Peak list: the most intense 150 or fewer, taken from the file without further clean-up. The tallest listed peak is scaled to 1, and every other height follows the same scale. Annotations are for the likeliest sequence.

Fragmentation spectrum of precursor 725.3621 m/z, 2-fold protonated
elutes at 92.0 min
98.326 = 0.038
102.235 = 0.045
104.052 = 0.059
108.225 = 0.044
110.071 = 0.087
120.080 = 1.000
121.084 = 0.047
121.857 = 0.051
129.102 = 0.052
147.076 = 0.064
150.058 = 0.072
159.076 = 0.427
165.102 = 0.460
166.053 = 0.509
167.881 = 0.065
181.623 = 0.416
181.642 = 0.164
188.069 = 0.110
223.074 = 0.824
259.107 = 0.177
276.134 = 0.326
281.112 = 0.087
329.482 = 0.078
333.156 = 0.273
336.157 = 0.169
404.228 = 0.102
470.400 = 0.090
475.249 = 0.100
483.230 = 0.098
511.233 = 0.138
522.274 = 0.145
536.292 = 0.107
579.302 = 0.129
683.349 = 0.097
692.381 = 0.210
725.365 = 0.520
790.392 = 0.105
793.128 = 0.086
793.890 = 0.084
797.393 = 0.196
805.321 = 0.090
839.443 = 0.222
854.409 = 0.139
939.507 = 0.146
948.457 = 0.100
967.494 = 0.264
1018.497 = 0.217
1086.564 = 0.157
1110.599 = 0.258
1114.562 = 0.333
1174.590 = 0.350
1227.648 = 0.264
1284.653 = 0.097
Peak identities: [(166.053, "y1"), (223.074, "y2"), (336.157, "y3"), (483.230, "y4"), (790.392, "y7"), (1018.497, "y9"), (1174.590, "y11"), (276.134, "b2"), (333.156, "b3"), (797.393, "b7"), (854.409, "b8"), (967.494, "b9"), (1114.562, "b10"), (1227.648, "b11"), (1284.653, "b12"), (159.076, "y2-CH4SO"), (259.107, "b2-NH3"), (475.249, "b9-H2O++"), (939.507, "a9"), (1086.564, "a10"), (725.365, "precursor++"), (104.052, "imm M"), (110.071, "imm H"), (120.080, "imm F"), (121.084, "imm F 13C")]
Sequence: FQGVVEHGLFLGM[+15.9949]
Confidence: confident, 99%
Calculated mass: 1448.7122 Da
Share of listed intensity explained: 66%
Cleavages seen: 10 of 12
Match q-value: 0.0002

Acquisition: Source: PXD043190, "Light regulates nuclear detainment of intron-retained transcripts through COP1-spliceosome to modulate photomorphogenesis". The sample was obtained from Arabidopsis thaliana. Experimental condition: genotype: DCS2 overexpression (YFP tag); treatment: immunoprecipitation bait DCS2 (YFP tag). Digestion: trypsin. Fragment spectra were generated by HCD and measured on Orbitrap Fusion.